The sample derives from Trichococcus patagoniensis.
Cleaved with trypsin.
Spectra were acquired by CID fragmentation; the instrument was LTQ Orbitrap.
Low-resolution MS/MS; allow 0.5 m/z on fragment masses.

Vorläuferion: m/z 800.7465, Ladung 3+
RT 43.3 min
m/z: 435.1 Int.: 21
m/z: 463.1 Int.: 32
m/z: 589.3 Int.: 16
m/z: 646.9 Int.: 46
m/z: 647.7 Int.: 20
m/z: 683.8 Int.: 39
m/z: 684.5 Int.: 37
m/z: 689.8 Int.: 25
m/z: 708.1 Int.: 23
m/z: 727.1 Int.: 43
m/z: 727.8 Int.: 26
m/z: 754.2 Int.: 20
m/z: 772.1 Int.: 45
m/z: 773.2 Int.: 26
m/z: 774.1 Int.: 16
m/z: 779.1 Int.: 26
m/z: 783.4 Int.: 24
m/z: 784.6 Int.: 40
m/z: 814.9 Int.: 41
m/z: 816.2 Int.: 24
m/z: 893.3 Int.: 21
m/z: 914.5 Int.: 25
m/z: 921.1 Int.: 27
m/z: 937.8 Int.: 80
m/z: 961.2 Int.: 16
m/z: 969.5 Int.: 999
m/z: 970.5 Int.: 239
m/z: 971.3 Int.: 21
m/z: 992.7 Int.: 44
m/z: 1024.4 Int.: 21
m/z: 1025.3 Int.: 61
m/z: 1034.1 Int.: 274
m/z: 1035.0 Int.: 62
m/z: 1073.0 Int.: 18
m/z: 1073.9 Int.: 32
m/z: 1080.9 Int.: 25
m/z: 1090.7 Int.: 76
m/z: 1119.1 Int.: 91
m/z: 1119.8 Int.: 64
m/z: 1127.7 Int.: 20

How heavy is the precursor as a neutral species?
With 1.00728 as the proton mass, (m/z − 1.00728) × 3 = 2399.218 Da.

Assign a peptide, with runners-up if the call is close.
YGIEPLVTITHFDC[Carbamidomethyl]PM[Oxidation]HLIK (confidence 0.99)

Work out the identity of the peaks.
708.1 y11++ | 914.5 y7 | 921.1 y15++ | 969.5 y16++ | 1034.1 y17++ | 1090.7 y18++ | 1119.1 y19++